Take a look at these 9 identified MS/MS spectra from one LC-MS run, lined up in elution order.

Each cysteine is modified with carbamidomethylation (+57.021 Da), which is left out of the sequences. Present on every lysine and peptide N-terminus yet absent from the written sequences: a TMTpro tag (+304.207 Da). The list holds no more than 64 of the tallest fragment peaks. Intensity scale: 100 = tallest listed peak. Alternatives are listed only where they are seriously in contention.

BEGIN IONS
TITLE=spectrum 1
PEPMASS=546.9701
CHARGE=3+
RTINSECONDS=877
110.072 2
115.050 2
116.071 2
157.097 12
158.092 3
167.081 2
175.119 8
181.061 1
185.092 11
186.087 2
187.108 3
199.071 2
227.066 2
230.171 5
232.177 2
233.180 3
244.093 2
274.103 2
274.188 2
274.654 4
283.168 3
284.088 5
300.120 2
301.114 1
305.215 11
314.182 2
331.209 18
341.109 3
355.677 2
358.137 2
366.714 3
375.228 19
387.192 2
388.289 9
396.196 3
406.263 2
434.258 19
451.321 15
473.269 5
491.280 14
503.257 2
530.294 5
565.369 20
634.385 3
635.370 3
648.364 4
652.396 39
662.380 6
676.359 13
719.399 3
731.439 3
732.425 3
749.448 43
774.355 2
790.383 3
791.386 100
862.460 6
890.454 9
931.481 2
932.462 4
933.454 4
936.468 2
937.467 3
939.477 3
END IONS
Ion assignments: 451.321 y1, 565.369 y2, 652.396 y3, 749.448 y4, 375.228 y4++, 434.258 b1, 491.280 b2, 676.359 b4, 791.386 b5, 890.454 b6, 634.385 y3-H2O, 635.370 y3-NH3, 731.439 y4-H2O, 732.425 y4-NH3, 366.714 y4-NH3++, 473.269 b2-H2O, 530.294 b3-H2O, 774.355 b5-NH3, 406.263 a1, 648.364 a4, 862.460 a6, 115.050 internal GG, 157.097 internal PS-CO, 158.092 internal GQ-CO, 167.081 internal PS-H2O, 185.092 internal PS, 186.087 internal GQ, 244.093 internal QD, 301.114 internal GQD, 358.137 internal GGQD, 305.215 whole tag
Rank 1: EGGQDVPSNK [very strong, 99%]
Mods: only the fixed ones
Bond coverage: 8 of 9
Taxon: Homo sapiens

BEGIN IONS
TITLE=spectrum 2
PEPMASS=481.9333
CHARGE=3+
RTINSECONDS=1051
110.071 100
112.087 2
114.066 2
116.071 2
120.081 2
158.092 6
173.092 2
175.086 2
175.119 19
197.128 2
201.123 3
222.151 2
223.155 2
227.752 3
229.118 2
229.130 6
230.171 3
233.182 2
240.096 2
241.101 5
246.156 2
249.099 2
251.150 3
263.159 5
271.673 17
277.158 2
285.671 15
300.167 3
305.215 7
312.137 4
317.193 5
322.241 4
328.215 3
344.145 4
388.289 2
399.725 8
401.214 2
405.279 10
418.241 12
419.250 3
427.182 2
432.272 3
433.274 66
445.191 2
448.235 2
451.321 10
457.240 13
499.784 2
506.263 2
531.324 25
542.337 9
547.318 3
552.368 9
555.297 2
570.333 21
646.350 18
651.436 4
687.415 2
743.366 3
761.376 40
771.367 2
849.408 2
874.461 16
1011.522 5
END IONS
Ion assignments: 175.119 y1, 246.156 y2, 317.193 y3, 418.241 y4, 531.324 y5, 646.350 y6, 761.376 y7, 874.461 y8, 1011.522 y9, 506.263 y9++, 433.274 b1, 570.333 b2, 285.671 b2++, 399.725 b4++, 457.240 b5++, 158.092 y1-NH3, 229.130 y2-NH3, 300.167 y3-NH3, 401.214 y4-NH3, 743.366 y7-H2O, 277.158 b2-NH3++, 448.235 b5-H2O++, 555.297 b7-H2O++, 405.279 a1, 542.337 a2, 173.092 internal TA, 201.123 internal LD-CO, 223.155 internal HL-CO, 229.118 internal LD, 251.150 internal HL, 344.145 internal LDD, 445.191 internal DDIT, 110.071 Imm-H, 112.087 Imm-R-NH3, 305.215 whole tag
Rank 1: QHLDDITAAR [very strong, 99%]
Mods: only the fixed ones
Bond coverage: 9 of 9
Taxon: Homo sapiens

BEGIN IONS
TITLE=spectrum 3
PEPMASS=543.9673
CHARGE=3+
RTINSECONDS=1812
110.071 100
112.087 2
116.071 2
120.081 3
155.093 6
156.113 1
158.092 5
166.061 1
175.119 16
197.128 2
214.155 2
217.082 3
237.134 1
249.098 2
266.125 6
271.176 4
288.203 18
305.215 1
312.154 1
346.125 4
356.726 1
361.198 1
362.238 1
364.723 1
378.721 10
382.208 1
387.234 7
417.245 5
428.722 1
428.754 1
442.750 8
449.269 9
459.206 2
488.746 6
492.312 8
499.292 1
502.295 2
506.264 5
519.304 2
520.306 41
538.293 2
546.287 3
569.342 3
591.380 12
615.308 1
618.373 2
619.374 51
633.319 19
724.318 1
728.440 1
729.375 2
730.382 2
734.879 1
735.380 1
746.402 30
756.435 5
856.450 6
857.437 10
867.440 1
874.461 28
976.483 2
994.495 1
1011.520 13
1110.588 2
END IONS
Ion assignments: 175.119 y1, 288.203 y2, 417.245 y3, 546.287 y4, 633.319 y5, 746.402 y6, 874.461 y7, 1011.520 y8, 506.264 y8++, 1110.588 y9, 362.238 b1, 449.269 b2, 520.306 b3, 619.374 b4, 756.435 b5, 378.721 b5++, 442.750 b6++, 499.292 b7++, 158.092 y1-NH3, 271.176 y2-NH3, 615.308 y5-H2O, 729.375 y6-NH3, 856.450 y7-H2O, 857.437 y7-NH3, 994.495 y8-NH3, 502.295 b3-H2O, 492.312 a3, 591.380 a4, 728.440 a5, 538.293 prec-NH3+++, 217.082 internal SE, 237.134 internal VH, 266.125 internal HQ, 346.125 internal SEE, 459.206 internal LSEE, 110.071 Imm-H, 112.087 Imm-R-NH3, 305.215 whole tag
Rank 1: GSAVHQLSEELR [very strong, 99%]
Mods: only the fixed ones
Bond coverage: 11 of 11
Taxon: Homo sapiens

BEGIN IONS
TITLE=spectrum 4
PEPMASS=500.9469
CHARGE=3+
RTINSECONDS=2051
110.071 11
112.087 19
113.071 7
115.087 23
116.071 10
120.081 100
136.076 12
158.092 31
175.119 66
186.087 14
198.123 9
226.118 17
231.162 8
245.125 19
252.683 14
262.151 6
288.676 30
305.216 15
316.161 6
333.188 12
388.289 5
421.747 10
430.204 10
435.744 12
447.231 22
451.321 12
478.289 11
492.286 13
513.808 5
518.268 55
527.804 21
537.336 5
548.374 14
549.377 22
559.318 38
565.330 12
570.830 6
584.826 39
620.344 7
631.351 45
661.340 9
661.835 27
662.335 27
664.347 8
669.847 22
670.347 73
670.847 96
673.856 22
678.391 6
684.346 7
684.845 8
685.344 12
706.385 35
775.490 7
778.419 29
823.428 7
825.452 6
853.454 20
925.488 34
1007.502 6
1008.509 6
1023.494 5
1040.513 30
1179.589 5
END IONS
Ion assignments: 175.119 y1, 262.151 y2, 333.188 y3, 447.231 y4, 518.268 y5, 631.351 y6, 778.419 y7, 925.488 y8, 1040.513 y9, 231.162 b1++, 288.676 b2++, 435.744 b4++, 492.286 b5++, 527.804 b6++, 584.826 b7++, 620.344 b8++, 158.092 y1-NH3, 245.125 y2-NH3, 316.161 y3-NH3, 430.204 y4-NH3, 1023.494 y9-NH3, 559.318 b2-NH3, 706.385 b3-NH3, 853.454 b4-NH3, 186.087 internal AN, 112.087 Imm-R-NH3, 120.081 Imm-F, 305.216 whole tag
Rank 1: RDFFLANASR [very strong, 99%]
Mods: only the fixed ones
Bond coverage: 9 of 9
Taxon: Homo sapiens

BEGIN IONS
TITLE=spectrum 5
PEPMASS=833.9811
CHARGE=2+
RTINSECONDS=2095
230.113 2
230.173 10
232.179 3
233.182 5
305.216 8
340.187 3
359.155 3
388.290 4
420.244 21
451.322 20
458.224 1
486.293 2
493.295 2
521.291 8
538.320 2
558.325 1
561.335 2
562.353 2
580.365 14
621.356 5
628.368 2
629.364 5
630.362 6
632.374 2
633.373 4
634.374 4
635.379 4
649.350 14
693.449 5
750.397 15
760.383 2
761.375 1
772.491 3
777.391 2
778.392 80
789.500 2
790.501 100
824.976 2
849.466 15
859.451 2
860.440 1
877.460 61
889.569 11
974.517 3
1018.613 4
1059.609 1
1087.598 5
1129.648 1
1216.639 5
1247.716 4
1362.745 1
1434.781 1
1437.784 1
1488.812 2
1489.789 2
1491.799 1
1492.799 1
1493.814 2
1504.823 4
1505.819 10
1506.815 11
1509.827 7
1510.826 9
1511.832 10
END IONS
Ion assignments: 451.322 y1, 580.365 y2, 693.449 y3, 790.501 y4, 889.569 y5, 1018.613 y6, 1247.716 y8, 420.244 b1, 521.291 b2, 649.350 b3, 778.392 b4, 877.460 b5, 974.517 b6, 1087.598 b7, 1216.639 b8, 562.353 y2-H2O, 772.491 y4-H2O, 1129.648 y7-NH3, 760.383 b4-H2O, 859.451 b5-H2O, 860.440 b5-NH3, 493.295 a2, 621.356 a3, 750.397 a4, 849.466 a5, 1059.609 a7, 824.976 prec-H2O++, 230.113 internal TQ, 340.187 internal PLE, 359.155 internal TQE, 458.224 internal TQEV, 305.216 whole tag
Rank 1: DTQEVPLEK [very strong, 99%]
Mods: only the fixed ones
Bond coverage: 8 of 8

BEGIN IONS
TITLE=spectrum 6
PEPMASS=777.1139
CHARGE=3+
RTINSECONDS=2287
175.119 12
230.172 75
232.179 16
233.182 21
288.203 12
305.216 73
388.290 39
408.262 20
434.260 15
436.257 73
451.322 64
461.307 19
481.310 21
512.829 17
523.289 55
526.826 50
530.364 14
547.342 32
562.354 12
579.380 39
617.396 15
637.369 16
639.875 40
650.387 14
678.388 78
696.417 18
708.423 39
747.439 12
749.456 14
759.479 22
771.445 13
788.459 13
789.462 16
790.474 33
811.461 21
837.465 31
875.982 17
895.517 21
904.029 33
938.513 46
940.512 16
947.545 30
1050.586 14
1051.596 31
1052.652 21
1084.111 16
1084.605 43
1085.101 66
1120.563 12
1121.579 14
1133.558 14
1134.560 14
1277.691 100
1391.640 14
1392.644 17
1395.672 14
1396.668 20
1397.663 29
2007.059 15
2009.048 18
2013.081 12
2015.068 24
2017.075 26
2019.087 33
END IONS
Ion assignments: 451.322 y1, 579.380 y2, 708.423 y3, 837.465 y4, 938.513 y5, 1051.596 y6, 1277.691 y8, 904.029 y10++, 947.545 y11++, 436.257 b1, 523.289 b2, 1052.652 b4, 526.826 b4++, 639.875 b6++, 696.417 b7++, 811.461 b9++, 875.982 b10++, 562.354 y2-NH3, 895.517 y10-NH3++, 408.262 a1, 771.445 prec-NH3+++, 530.364 internal PK, 617.396 internal SPK, 305.216 whole tag
Rank 1: MSPKPELTEEQK [very strong, 99%]
Mods: only the fixed ones
Bond coverage: 9 of 11
Taxon: Homo sapiens

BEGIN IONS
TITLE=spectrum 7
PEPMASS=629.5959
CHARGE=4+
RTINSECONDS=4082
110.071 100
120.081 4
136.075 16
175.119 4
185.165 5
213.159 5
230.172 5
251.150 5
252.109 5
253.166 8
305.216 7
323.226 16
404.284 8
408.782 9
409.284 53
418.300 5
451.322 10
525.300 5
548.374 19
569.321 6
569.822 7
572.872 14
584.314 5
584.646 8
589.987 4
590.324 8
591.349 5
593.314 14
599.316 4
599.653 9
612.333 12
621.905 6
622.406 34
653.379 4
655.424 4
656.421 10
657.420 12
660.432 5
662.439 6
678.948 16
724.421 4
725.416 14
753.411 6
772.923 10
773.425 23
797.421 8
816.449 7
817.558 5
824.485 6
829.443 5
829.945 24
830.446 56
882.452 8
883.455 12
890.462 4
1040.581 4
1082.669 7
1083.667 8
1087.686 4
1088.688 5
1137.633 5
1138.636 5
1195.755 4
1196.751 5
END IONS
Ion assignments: 175.119 y1, 593.314 y5, 418.300 b1, 753.411 b4, 882.452 b5, 725.416 a4, 110.071 Imm-H, 136.075 Imm-Y, 305.216 whole tag
Rank 1: LDGYELPSSLPPHLVPPSHR [strong, 90%]
Mods: only the fixed ones
Bond coverage: 5 of 19
Taxon: Homo sapiens

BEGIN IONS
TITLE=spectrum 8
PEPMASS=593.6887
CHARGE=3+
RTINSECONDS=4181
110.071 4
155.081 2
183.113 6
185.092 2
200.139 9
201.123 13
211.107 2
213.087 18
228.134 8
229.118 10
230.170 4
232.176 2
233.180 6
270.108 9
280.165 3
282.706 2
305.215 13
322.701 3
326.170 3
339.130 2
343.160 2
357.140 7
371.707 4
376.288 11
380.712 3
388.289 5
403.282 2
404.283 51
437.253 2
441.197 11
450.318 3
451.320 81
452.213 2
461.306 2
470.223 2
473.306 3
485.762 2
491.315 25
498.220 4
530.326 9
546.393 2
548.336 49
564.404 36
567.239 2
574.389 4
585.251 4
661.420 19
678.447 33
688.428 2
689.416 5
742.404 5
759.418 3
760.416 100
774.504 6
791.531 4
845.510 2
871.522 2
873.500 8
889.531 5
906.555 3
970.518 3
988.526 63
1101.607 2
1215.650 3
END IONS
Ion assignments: 451.320 y1, 564.404 y2, 282.706 y2++, 678.447 y3, 791.531 y4, 906.555 y5, 404.283 b1, 491.315 b2, 548.336 b3, 760.416 b5, 873.500 b6, 988.526 b7, 1101.607 b8, 1215.650 b9, 546.393 y2-H2O, 661.420 y3-NH3, 774.504 y4-NH3, 889.531 y5-NH3, 473.306 b2-H2O, 530.326 b3-H2O, 742.404 b5-H2O, 970.518 b7-H2O, 376.288 a1, 845.510 a6, 155.081 internal GP, 185.092 internal PD-CO, 200.139 internal LN-CO, 201.123 internal DL-CO, 213.087 internal PD, 228.134 internal LN, 229.118 internal DL, 270.108 internal GPD, 326.170 internal PDL, 343.160 internal DLN, 357.140 internal SGPD, 441.197 internal PDLD, 305.215 whole tag
Rank 1: VSGPDLDLNLK [very strong, 99%]
Mods: only the fixed ones
Bond coverage: 9 of 10
Taxon: Homo sapiens

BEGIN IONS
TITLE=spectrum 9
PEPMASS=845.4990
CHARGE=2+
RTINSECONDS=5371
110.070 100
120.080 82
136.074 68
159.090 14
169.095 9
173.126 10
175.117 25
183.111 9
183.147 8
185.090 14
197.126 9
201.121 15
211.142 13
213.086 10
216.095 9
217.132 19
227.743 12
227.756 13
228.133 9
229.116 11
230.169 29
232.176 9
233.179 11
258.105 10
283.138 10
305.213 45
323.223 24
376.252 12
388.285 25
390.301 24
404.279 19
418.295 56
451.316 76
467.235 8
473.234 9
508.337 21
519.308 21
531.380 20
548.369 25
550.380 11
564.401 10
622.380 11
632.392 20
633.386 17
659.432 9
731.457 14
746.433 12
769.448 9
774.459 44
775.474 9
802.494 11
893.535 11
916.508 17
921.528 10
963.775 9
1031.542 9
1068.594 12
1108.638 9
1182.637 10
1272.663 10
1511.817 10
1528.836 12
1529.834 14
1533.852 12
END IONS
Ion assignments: 451.316 y1, 508.337 y2, 622.380 y3, 769.448 y4, 916.508 y5, 1031.542 y6, 1272.663 y8, 418.295 b1, 531.380 b2, 659.432 b3, 774.459 b4, 921.528 b5, 1068.594 b6, 1182.637 b7, 390.301 a1, 893.535 a5, 120.080 Imm-F, 305.213 whole tag
Rank 1: LLQDFFNGK [very strong, 99%]
Mods: only the fixed ones
Bond coverage: 8 of 8

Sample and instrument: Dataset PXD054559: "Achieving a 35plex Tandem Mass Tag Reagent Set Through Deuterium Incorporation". The sample analysed here came from Homo sapiens. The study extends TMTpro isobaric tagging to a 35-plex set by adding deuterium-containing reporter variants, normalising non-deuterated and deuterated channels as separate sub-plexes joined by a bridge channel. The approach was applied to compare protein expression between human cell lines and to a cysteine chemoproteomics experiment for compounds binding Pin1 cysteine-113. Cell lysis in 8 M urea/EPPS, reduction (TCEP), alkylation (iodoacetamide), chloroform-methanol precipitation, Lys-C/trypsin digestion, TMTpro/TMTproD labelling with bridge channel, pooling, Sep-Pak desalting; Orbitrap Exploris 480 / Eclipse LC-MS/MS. Conditions of this sample: material: cells. The protease here was trypsin. Peptides were fragmented with HCD.